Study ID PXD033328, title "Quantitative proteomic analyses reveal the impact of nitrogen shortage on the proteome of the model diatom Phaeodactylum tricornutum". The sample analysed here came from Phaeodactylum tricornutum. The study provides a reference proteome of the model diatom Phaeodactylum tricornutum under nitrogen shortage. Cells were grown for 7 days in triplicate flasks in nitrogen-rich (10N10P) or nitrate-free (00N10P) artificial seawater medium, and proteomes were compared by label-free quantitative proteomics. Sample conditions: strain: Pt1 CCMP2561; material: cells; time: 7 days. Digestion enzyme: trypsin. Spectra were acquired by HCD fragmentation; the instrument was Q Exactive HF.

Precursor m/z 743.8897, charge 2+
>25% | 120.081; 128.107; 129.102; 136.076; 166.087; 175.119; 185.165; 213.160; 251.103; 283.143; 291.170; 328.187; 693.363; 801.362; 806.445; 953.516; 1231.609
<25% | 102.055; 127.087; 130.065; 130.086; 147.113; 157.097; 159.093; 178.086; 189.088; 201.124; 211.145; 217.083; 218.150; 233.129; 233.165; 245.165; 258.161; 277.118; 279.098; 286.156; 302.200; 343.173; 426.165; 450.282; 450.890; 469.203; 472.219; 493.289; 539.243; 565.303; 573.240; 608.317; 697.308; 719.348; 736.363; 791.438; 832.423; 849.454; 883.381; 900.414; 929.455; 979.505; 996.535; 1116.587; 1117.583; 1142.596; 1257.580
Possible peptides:
1) LVDYFLQDFK[Carbamyl]R (0.85)
Mods: carbamylation on K10
Elemental formula: C70H103N17O19
Error: +2.2 ppm
Backbone bonds with an ion: 7 of 10
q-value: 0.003
Protein match: Protein heat shock protein Hsp70 (HSP70A, B7FQ84)
Taxon: Phaeodactylum tricornutum
Observed mass: 1485.765 Da
Explained peaks: 120.081 (imm. F), 136.076 (imm. Y), 175.119 (y1), 185.165 (a2), 213.160 (b2), 328.187 (b3), 426.165 (int. DYF), 493.289 (y3), 608.317 (y4), 719.348 (y5-17), 832.423 (y6-17), 849.454 (y6), 979.505 (y7-17), 996.535 (y7), 1257.580 (y9-17)